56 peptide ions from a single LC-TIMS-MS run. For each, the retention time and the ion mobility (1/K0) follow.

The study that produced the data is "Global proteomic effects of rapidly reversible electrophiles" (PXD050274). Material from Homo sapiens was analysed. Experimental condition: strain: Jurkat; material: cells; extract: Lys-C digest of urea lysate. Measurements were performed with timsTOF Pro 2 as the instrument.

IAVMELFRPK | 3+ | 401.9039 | 36.3 min | 0.735
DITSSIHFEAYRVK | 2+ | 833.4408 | 31.2 min | 1.093
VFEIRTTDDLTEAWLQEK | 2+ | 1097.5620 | 40.2 min | 1.228
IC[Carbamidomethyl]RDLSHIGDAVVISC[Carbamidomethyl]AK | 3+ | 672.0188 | 29.5 min | 0.959
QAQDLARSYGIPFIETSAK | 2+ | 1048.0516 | 37.0 min | 1.216
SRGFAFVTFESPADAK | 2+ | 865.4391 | 35.1 min | 1.097
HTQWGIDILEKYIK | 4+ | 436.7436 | 41.0 min | 0.797
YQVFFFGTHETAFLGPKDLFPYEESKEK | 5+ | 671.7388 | 42.6 min | 0.965
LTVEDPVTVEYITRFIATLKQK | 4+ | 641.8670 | 50.0 min | 0.890
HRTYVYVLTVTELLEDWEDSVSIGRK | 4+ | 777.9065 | 52.1 min | 0.948
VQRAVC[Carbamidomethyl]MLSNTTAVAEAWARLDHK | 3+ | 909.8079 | 38.0 min | 1.125
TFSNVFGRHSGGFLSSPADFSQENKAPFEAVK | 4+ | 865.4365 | 36.1 min | 1.063
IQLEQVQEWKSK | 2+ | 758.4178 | 27.7 min | 1.064
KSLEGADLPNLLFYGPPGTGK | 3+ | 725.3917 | 41.0 min | 0.903
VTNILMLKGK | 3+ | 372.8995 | 28.1 min | 0.724
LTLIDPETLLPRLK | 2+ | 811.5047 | 45.6 min | 1.135
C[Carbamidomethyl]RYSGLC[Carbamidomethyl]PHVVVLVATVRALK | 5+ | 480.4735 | 36.0 min | 0.842
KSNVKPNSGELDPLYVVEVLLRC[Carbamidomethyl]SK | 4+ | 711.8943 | 47.8 min | 0.980
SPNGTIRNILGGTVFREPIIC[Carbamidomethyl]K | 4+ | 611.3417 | 38.1 min | 0.901
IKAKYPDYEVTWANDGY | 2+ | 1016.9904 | 32.2 min | 1.163
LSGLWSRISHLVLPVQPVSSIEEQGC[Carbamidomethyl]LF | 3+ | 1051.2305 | 52.0 min | 1.061
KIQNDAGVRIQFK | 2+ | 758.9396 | 23.3 min | 1.046
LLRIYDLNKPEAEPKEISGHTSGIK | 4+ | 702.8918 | 27.1 min | 0.985
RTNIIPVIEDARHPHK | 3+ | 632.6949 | 22.5 min | 0.926
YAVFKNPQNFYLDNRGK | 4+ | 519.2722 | 29.3 min | 0.841
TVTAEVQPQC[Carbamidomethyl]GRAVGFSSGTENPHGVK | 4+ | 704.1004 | 23.7 min | 0.977
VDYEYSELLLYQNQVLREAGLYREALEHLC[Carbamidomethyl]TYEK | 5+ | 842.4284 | 49.7 min | 1.019
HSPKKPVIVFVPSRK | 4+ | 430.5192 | 19.3 min | 0.765
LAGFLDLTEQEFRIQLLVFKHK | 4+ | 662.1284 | 47.5 min | 0.910
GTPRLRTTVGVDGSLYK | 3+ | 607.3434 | 25.2 min | 0.859
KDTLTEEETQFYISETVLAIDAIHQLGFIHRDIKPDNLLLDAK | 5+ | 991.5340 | 53.3 min | 1.111
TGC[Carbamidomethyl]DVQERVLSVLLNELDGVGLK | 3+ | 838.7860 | 55.1 min | 1.046
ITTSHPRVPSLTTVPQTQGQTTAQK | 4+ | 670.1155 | 24.7 min | 0.975
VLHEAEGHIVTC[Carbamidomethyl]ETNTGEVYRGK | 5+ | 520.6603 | 21.6 min | 0.854
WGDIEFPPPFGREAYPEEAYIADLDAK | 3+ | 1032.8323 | 47.2 min | 1.063
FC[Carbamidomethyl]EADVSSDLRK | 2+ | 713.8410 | 24.0 min | 1.020
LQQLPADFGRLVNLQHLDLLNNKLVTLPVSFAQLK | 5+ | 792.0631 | 50.2 min | 1.018
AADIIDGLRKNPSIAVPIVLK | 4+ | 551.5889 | 39.5 min | 0.951
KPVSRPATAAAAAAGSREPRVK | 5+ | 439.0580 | 16.4 min | 0.781
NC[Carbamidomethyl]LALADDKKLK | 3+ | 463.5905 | 20.4 min | 0.778
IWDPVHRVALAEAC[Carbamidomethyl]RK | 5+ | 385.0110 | 26.9 min | 0.731
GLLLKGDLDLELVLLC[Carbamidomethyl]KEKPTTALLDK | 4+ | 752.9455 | 43.7 min | 0.983
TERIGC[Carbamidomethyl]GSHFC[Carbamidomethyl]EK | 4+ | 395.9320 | 16.5 min | 0.763
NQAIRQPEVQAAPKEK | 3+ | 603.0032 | 17.3 min | 0.906
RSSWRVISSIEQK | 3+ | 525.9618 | 24.9 min | 0.840
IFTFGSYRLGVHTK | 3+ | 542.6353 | 31.5 min | 0.845
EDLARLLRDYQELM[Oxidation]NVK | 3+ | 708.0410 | 39.9 min | 0.912
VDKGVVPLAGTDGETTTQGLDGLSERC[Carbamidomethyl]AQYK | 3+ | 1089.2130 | 31.1 min | 1.191
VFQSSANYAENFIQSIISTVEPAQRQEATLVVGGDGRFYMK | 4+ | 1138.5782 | 55.0 min | 1.250
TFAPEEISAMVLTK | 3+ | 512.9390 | 42.3 min | 0.823
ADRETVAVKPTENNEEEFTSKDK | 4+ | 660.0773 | 19.8 min | 0.935
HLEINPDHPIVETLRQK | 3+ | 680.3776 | 26.8 min | 0.951
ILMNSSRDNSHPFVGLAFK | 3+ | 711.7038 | 32.8 min | 0.969
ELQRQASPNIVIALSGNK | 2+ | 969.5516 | 31.9 min | 1.154
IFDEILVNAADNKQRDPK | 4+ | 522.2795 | 30.8 min | 0.816
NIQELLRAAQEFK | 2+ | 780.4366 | 40.7 min | 1.090